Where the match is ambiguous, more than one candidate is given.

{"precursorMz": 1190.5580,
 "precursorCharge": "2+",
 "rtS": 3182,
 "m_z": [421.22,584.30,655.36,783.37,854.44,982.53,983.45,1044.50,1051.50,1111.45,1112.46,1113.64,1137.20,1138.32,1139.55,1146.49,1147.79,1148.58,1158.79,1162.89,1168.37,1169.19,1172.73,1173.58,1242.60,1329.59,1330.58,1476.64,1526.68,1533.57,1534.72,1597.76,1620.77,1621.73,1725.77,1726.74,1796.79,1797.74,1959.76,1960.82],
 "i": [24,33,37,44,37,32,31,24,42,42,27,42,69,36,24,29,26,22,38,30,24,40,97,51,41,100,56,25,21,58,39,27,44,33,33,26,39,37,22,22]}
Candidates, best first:
* ADALFELSGFSMEQAQAYVM[Oxidation]R (prob. 99%)
Calculated monoisotopic mass: 2379.0875 Da
Precursor error: +5.8 ppm
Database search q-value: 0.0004
Measured neutral mass: 2379.101 Da
Peak labels:
1329.59 → y11+
1533.57 → y13+
1330.58 → y11+ isotope
1620.77 → y14+
783.37 → y6+
1051.50 → b10+
1111.45 → y9+
1242.60 → y10+
1534.72 → y13+ isotope
1796.79 → b17+
854.44 → y7+
655.36 → y5+
1797.74 → b17+ isotope
584.30 → y4+
1621.73 → y14+ isotope
1725.77 → b16+
982.53 → y8+
1146.49 → y20-H2O++ or y20-NH3++
1597.76 → b15+
1112.46 → y9+ isotope
1726.74 → b16+ isotope
1476.64 → y12+
421.22 → y3+
1959.76 → b18+
1960.82 → b18+ isotope
1526.68 → b14+

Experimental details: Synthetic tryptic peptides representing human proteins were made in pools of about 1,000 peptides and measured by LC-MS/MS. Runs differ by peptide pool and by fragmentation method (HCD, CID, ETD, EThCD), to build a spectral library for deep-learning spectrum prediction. Recorded for this sample: run type: standard; material: synthetic tryptic peptide pool. Instrument: Orbitrap Fusion ETD; fragmentation: CID. MS2 resolution: low (0.5 m/z tolerance). No biological sample was used; the peptides were synthesised.